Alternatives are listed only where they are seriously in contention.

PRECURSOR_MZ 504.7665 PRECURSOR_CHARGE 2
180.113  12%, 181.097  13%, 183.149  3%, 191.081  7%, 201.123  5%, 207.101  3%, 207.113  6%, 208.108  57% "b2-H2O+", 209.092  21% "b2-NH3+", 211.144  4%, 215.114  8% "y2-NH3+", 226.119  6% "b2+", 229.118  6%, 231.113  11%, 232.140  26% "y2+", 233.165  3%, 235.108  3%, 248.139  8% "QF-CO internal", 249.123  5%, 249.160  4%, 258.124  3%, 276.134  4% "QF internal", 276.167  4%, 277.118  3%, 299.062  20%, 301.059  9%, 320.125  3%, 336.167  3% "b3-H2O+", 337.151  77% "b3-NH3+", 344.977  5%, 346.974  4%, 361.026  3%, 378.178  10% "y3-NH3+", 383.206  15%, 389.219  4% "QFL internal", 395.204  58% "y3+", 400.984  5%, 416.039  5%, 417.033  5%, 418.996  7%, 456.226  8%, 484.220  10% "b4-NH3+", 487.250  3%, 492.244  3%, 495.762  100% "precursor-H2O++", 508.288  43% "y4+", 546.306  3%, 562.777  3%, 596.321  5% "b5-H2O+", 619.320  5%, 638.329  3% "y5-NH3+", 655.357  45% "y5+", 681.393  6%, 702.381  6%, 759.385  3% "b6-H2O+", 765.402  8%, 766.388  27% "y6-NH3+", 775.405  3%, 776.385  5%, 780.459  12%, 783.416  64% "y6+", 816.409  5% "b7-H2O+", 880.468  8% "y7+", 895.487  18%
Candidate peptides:
- QPQFLYGR: very strong
Formula: C47H69N13O12
Calculated monoisotopic mass: 1007.5189 Da
Explained intensity: 70%
From protein: Chlorophyllide reductase subunit Z (bchZ, Q8KAN1)
Species: Chlorobaculum tepidum
Observed mass: 1007.518 Da
Order not fixed by the main ion series: G7-R8

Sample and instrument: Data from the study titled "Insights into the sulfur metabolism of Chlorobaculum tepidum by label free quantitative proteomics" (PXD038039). The sample was sourced from Chlorobaculum tepidum TLS. The sample: material: extracellular sulfur globules; time: 40 hours post incubation. Proteins were proteolysed with trypsin. Method used for fragmentation: HCD.